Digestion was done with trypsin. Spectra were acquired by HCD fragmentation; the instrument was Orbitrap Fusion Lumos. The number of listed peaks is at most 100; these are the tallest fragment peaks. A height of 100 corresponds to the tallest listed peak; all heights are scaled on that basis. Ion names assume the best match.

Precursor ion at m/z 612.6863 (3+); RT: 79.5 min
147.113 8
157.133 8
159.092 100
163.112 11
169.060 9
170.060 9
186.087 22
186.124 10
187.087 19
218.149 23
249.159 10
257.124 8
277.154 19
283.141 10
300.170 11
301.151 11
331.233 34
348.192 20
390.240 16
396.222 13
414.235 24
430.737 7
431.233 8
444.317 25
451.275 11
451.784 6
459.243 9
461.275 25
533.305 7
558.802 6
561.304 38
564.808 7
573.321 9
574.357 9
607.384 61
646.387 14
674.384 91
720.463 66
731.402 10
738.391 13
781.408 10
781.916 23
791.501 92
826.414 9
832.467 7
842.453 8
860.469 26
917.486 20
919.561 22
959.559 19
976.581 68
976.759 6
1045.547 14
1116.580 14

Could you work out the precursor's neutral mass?
Computed: 1835.037 Da. Method: (m/z − 1.00728) × 3.

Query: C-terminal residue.
It is lysine (K).

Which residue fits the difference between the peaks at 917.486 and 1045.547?
A difference of 128.061 is observed; it matches glutamine (Q), residue mass 128.059.

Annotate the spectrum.
y1 147.113, y2 218.149, y3 331.233, y4 444.317, y5 607.384, y6 720.463, y7 791.501, y8 919.561, y9 976.581, b3 301.151, b4 414.235, b5 561.304, b6 674.384, b7 860.469, b7²⁺ 430.737, b8 917.486, b8²⁺ 459.243, b9 1045.547, b10 1116.580, b10²⁺ 558.802, y9-NH3 959.559, y10-NH3²⁺ 573.321, b3-H2O 283.141, b4-H2O 396.222, b7-H2O 842.453, a5 533.305, a7 832.467, GQ internal 186.087, GK internal 186.124, LY-CO internal 249.159, GQA internal 257.124, LY internal 277.154, LW internal 300.170, ALY internal 348.192, LYI internal 390.240, ALYI internal 461.275, immonium W 159.092

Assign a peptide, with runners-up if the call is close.
1. DGKLFLWGQALYIIAK 99%

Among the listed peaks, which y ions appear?
y1, y2, y3, y4, y5, y6, y7, y8 and y9.

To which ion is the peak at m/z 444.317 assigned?
Identity of m/z 444.317: y4 - the last 4 residues (IIAK), charge 1+.

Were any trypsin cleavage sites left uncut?
Yes; the enzyme missed 1, after K3.

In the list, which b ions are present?
b3, b4, b5, b6, b7, b8, b9 and b10.